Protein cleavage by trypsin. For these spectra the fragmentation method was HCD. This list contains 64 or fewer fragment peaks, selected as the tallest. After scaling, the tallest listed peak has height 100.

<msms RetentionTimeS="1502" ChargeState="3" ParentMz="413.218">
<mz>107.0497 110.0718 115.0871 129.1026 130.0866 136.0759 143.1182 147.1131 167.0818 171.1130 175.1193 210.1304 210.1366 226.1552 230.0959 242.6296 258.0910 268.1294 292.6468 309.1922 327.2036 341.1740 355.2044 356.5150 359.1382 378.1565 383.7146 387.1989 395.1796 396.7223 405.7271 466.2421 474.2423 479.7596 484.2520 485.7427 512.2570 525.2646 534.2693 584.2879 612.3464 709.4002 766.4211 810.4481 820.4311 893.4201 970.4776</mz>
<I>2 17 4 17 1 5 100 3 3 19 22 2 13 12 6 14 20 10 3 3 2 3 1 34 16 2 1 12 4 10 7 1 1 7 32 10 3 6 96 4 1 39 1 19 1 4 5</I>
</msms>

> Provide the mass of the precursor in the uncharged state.
The calculation (m/z − 1.00728) × 3 returns 1236.632 Da.

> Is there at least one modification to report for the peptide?
Yes, the following: carbamidomethylation on C4.

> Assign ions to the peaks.
a2+ (143.12), y9++ (534.27), y6+ (709.40), y9+++ (356.52), y4+ (484.25), y1+ (175.12), internal PC(+57.02) (258.09), b2+ (171.11), y7+ (810.45), internal PC(+57.02)T (359.14), y4++ (242.63), internal PK (226.16), y3+ (387.20), y8++ (485.74), y7-H2O++ (396.72), y7++ (405.73), internal PC(+57.02)-CO (230.10), y9-H2O++ (525.26), y8+ (970.48), internal PC(+57.02)TPK (584.29), internal TPK-H2O (309.19), internal TPK (327.20), y4-H2O+ (466.24), y6++ (355.20), y5+ (612.35)

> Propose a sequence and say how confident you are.
1. GLPC(+57.02)TPKPPDR (almost certain)